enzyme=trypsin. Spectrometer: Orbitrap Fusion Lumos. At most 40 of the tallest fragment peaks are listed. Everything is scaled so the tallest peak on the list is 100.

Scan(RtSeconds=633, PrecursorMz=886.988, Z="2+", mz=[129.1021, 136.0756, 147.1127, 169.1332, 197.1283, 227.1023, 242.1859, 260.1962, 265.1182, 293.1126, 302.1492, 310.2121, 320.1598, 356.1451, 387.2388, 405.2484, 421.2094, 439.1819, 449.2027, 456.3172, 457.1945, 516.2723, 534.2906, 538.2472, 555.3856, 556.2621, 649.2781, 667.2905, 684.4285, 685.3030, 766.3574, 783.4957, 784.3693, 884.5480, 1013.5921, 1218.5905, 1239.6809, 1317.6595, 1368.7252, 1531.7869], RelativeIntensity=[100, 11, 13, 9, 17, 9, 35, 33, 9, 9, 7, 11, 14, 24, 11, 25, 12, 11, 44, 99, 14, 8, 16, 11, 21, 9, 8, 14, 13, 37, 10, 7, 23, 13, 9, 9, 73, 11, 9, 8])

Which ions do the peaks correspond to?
{"147.1127": "y_1", "260.1962": "y_2", "456.3172": "y_4", "555.3856": "y_5", "684.4285": "y_6", "783.4957": "y_7", "884.5480": "y_8", "1013.5921": "y_9", "1239.6809": "y_11", "1368.7252": "y_12", "1531.7869": "y_13", "242.1859": "b_2", "405.2484": "b_3", "534.2906": "b_4", "1218.5905": "b_10", "1317.6595": "b_11", "129.1021": "y_1-H2O", "387.2388": "b_3-H2O", "169.1332": "internal VP-CO", "197.1283": "internal VP", "227.1023": "internal EP", "265.1182": "internal YE-CO", "293.1126": "internal YE", "310.2121": "internal PVL", "356.1451": "internal EPE", "421.2094": "internal KYE", "457.1945": "internal PEET", "556.2621": "internal PEETV", "685.3030": "internal PEETVE", "136.0756": "immonium Y"}

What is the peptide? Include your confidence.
{"LKYEPEETVEVPVLK": "99%"}

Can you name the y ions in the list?
y1, y2, y4, y5, y6, y7, y8, y9, y11, y12 and y13.

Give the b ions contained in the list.
b2, b3, b4, b10 and b11.

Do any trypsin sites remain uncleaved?
Total missed: 1 (after K2).